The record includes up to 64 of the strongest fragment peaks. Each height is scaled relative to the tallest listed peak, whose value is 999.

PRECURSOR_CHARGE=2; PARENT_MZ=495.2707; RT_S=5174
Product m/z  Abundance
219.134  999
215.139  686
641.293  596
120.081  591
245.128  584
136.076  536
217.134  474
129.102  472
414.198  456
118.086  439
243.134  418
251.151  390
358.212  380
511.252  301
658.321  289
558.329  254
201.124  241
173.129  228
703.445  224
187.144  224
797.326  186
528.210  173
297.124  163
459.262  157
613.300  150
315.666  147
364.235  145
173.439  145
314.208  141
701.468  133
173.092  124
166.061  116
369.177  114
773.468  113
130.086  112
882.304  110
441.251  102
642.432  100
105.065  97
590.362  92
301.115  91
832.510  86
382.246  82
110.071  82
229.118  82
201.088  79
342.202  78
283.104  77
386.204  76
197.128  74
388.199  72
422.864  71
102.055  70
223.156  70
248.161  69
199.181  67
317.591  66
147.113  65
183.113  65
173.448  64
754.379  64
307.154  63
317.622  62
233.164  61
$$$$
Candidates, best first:
#1 LEGNPFLTV 98%
Modifications: none; Molecular formula: C46H72N10O14; Calculated monoisotopic mass: 988.5229 Da; Matched intensity: 56%; Backbone bonds with an ion: 6 of 8; Species: Homo sapiens; Neutral mass: 988.527 Da
Fragment annotation:
  219.134 y2
  215.139 a2
  641.293 b6-NH3
  120.081 imm(F)
  245.128 internal PF
  217.134 internal PF-CO
  414.198 b4
  118.086 y1
  243.134 b2
  358.212 internal PFL
  511.252 b5
  658.321 b6
  558.329 y5-H2O
  201.124 y2-H2O
  459.262 internal PFLT
  314.208 y3-H2O
  301.115 internal EGN
  283.104 internal EGN-H2O
  386.204 a4
  102.055 imm(E)
  754.379 b7-NH3

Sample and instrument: The sample comes from Homo sapiens. The peptides under study were measured in the absence of a protease digestion step. What were the spectra measured on? Orbitrap Fusion.